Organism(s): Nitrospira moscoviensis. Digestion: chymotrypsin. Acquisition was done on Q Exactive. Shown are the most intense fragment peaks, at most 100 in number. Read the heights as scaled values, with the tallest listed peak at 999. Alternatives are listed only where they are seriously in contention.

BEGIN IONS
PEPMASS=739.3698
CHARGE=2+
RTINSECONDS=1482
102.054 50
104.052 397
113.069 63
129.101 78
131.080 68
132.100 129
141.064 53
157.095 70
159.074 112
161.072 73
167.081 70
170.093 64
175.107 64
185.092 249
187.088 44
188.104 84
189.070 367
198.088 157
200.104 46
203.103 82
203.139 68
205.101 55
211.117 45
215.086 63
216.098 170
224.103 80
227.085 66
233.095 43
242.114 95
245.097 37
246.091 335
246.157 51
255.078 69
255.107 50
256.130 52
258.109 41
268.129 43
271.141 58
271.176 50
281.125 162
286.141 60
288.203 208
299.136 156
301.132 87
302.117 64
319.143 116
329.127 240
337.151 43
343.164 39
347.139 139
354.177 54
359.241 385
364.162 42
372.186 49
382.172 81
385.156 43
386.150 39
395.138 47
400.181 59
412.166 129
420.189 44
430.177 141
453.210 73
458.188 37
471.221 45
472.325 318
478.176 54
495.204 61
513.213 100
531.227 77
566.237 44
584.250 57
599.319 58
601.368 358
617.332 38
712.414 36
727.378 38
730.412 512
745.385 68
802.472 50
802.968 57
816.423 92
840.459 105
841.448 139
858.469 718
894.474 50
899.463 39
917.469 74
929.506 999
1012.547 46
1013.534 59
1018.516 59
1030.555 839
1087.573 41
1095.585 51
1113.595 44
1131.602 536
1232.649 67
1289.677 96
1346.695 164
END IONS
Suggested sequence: MGGTTTAQEEIARL
Match probability: 99%
PTMs: none; Calculated monoisotopic mass: 1476.7242 Da; Mass error: +0.5 ppm; Bonds covered: 13 of 13; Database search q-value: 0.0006; Protein match: OmpA-like domain-containing protein (NITMOv2_2507, A0A0K2GD97); Protein positions: 205-218; Measured neutral mass: 1476.725 Da; Residues the ladder does not order: none
What each peak is: 132.100: y(1), 288.203: y(2), 359.241: y(3), 472.325: y(4), 601.368: y(5), 730.412: y(6), 858.469: y(7), 929.506: y(8), 1030.555: y(9), 1131.602: y(10), 1232.649: y(11), 1289.677: y(12), 1346.695: y(13), 189.070: b(2), 246.091: b(3), 347.139: b(4), 271.176: y(2)-NH3, 840.459: y(7)-H2O, 841.448: y(7)-NH3, 1012.547: y(9)-H2O, 1013.534: y(9)-NH3, 1113.595: y(10)-H2O, 329.127: b(4)-H2O, 430.177: b(5)-H2O, 531.227: b(6)-H2O, 161.072: a(2), 319.143: a(4), 175.107: int TT-CO, 185.092: int TT-H2O, 198.088: int GGT-H2O, 200.104: int AQ, 203.103: int TT, 216.098: int GGT, 258.109: int QE, 458.188: int AQEE, 102.054: imm(E), 104.052: imm(M)